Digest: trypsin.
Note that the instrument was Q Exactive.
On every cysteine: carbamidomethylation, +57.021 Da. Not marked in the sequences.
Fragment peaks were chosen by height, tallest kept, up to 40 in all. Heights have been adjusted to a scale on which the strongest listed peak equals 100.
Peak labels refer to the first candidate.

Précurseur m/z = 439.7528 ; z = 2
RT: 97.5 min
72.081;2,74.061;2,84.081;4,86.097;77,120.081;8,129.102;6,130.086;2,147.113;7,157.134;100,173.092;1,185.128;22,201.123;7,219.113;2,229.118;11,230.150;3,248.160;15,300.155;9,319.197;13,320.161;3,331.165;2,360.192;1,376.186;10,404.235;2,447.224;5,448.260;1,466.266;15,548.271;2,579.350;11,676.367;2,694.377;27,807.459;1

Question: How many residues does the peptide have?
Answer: Residue count: 8.

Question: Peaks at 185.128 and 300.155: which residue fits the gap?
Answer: Gap of 115.027 observed, consistent with residue mass 115.027 for aspartate (D).

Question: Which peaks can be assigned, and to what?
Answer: y1+ (147.113), y2+ (248.160), y3+ (319.197), y4+ (466.266), y5+ (579.350), y6+ (694.377), y7+ (807.459), y7++ (404.235), b2+ (185.128), b3+ (300.155), y1-H2O+ (129.102), y1-NH3+ (130.086), y2-H2O+ (230.150), y6-H2O+ (676.367), a2+ (157.134), int AT (173.092), int LD-CO (201.123), int FA (219.113), int LD (229.118), int FAT (320.161), int DIF (376.186), int DIFA (447.224), imm T (74.061), imm K-NH3 (84.081), imm L/I (86.097), imm F (120.081)

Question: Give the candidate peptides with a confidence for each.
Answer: ALDIFATK, 99%

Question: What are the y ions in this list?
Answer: y1, y2, y3, y4, y5, y6 and y7.

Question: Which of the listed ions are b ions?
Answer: b2 and b3.

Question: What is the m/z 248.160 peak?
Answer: m/z 248.160 = y2+; the last 2 residues (TK), charge 1+.

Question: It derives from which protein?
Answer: Spectrin alpha chain (alpha-Spec, P13395), residues 528 to 535.